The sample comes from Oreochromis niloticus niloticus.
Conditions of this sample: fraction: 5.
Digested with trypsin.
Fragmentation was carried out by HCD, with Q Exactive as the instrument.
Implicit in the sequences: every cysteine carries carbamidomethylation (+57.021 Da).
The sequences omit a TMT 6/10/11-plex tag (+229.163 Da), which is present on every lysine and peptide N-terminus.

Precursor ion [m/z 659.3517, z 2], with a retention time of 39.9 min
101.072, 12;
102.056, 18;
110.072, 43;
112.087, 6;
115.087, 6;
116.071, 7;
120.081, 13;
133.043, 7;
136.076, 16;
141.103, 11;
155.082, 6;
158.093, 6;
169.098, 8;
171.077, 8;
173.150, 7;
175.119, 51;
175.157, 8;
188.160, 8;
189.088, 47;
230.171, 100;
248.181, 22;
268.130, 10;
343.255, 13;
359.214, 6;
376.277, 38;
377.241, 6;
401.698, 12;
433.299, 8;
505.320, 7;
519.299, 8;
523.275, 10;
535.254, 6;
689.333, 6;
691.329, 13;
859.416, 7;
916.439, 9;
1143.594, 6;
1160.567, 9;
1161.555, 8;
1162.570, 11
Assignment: FCHQLLDR
Match confidence: tentative, 60%
Neutral mass: 1316.689 Da
Explained peaks: y1 175.119, b1 377.241, b4 2+ 401.698, b7 1143.594, y1-NH3 158.093, imm(Q) 101.072, imm(H) 110.072, imm(R-NH3) 112.087, imm(F) 120.081, imm(C(cam)) 133.043, tag ion 230.171